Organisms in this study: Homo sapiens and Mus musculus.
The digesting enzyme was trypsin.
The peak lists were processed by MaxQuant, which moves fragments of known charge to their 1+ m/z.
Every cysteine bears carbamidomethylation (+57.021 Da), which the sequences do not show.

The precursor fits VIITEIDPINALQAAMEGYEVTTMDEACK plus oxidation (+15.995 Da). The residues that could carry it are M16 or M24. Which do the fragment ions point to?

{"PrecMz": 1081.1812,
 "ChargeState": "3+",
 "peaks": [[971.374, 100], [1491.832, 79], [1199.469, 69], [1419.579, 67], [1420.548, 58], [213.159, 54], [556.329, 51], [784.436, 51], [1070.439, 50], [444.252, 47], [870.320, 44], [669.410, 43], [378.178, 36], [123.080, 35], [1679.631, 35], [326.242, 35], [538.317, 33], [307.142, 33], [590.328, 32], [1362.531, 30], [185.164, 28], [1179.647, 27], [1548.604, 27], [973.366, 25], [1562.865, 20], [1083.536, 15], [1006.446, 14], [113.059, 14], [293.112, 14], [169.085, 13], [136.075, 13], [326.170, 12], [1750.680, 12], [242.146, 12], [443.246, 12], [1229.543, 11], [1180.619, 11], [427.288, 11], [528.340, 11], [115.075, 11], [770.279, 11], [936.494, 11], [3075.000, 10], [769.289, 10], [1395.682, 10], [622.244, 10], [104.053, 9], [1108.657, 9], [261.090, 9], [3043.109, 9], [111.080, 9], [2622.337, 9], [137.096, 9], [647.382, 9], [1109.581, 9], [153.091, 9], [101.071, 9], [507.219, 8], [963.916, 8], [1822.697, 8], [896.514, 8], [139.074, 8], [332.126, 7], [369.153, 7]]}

The location is M24: VIITEIDPINALQAAMEGYEVTTM(ox)DEACK. Putting the modification on M24 matches y8 at 971.374, y10 at 1199.469 and y12 at 1419.579; putting it on M16 does not.

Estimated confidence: 0.99
Assigned peaks:
* 101.07 = immonium Q
* 104.05 = immonium M
* 136.08 = immonium Y
* 185.16 = a2
* 213.16 = b2
* 242.15 = internal LQ
* 261.09 = internal ME
* 293.11 = internal YE
* 307.14 = y2
* 326.17 = internal IDP
* 326.24 = b3
* 332.13 = internal AME
* 378.18 = y3
* 427.29 = b4
* 507.22 = y4
* 538.32 = b5-18
* 556.33 = b5
* 622.24 = y5
* 669.41 = b6
* 769.29 = y6
* 784.44 = b7
* 870.32 = y7
* 971.37 = y8
* 1006.45 = y9-64
* 1070.44 = y9
* 1179.65 = b11
* 1199.47 = y10
* 1229.54 = y22(2+)
* 1362.53 = y11
* 1419.58 = y12
* 1491.83 = b14
* 1548.60 = y13
* 1562.87 = b15
* 1679.63 = y14
* 1750.68 = y15